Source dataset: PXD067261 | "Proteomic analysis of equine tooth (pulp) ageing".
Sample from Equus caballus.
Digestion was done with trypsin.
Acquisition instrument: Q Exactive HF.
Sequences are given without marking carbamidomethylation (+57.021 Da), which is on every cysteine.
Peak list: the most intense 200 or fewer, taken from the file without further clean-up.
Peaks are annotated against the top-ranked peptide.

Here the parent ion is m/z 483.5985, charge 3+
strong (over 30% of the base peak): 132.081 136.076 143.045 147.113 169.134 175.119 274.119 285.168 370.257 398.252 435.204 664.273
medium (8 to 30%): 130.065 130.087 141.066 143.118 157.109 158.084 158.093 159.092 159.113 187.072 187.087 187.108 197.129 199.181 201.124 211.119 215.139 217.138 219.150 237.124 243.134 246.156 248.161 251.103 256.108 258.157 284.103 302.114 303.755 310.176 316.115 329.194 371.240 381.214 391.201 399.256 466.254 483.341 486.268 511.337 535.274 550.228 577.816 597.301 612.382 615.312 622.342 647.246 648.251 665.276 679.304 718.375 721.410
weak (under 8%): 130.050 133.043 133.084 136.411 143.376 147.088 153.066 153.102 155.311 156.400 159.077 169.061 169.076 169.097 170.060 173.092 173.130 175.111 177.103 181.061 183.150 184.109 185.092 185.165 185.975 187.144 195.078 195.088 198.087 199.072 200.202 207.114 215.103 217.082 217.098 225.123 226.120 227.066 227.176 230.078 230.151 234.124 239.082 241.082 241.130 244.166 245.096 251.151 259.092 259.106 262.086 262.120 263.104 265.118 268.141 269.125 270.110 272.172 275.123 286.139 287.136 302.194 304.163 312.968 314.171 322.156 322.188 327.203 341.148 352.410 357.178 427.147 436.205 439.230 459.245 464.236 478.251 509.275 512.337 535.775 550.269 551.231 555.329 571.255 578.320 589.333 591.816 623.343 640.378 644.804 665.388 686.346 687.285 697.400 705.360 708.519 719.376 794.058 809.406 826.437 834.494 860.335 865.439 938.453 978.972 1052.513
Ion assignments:
Y immonium: 136.076
b3: 398.252
y1: 147.113
a3: 370.257
b2: 285.168
b4: 511.337
y1-NH3: 130.087
y2: 310.176
y3: 381.214
a4: 483.341
EGE internal: 316.115
a5: 612.382
b3 iso1: 399.256
b8 2+: 478.251
b5: 640.378
y7: 809.406
b4 iso1: 512.337
b6: 697.400
EIA internal: 314.171
b2-NH3: 268.141
y8: 938.453
b7: 826.437
Sequences that fit: {"RQILEGEEIAYK": "99%"}
Chemical formula: C64H105N17O21 | Mass error: +4.5 ppm | Bond coverage: 10 of 11 | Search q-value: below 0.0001 | Residues the ladder does not order: R1-Q2